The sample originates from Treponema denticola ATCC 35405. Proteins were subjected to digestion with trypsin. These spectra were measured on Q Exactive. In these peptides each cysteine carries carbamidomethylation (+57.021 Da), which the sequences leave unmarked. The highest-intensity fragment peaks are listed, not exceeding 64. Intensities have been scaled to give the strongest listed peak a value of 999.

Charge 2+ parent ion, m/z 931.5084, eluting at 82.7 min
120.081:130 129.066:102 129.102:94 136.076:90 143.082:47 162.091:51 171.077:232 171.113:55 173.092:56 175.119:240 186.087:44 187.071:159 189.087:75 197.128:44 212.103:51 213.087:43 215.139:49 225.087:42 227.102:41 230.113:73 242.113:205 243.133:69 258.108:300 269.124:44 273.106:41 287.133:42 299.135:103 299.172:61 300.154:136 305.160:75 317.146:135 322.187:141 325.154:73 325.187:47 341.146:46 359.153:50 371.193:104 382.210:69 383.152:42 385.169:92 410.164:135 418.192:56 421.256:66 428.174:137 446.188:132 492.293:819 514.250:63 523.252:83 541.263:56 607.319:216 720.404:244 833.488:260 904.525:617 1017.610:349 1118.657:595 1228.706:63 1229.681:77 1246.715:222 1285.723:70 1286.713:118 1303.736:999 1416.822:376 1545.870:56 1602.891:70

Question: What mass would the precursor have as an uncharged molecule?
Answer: 1861.002 Da [(m/z − 1.00728) × 2].

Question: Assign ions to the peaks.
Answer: [(175.119, "y1+"), (322.187, "y2+"), (421.256, "y3+"), (492.293, "y4+"), (607.319, "y5+"), (720.404, "y6+"), (833.488, "y7+"), (904.525, "y8+"), (1017.610, "y9+"), (1118.657, "y10+"), (1246.715, "y11+"), (1303.736, "y12+"), (1416.822, "y13+"), (1545.870, "y14+"), (1602.891, "y15+"), (189.087, "b2+"), (317.146, "b4+"), (446.188, "b5+"), (305.160, "y2-NH3+"), (1228.706, "y11-H2O+"), (1229.681, "y11-NH3+"), (1285.723, "y12-H2O+"), (1286.713, "y12-NH3+"), (171.077, "b2-H2O+"), (242.113, "b3-H2O+"), (299.135, "b4-H2O+"), (428.174, "b5-H2O+"), (541.263, "b6-H2O+"), (418.192, "a5+"), (129.066, "int(AG)"), (171.113, "int(LG)"), (173.092, "int(TA)"), (186.087, "int(GQ)"), (187.071, "int(GE)"), (197.128, "int(TI-H2O)"), (212.103, "int(QT-H2O)"), (215.139, "int(TI)"), (230.113, "int(QT)"), (243.133, "int(EL)"), (258.108, "int(AGE)"), (269.124, "int(GQT-H2O)"), (287.133, "int(GQT)"), (299.172, "int(LGQ)"), (300.154, "int(GEL)"), (359.153, "int(TAGE)"), (371.193, "int(AGEL)"), (120.081, "immonium F")]

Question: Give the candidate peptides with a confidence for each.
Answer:
- STAGELGQTIALLDAVFR (99%)

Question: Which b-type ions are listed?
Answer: b2, b4 and b5.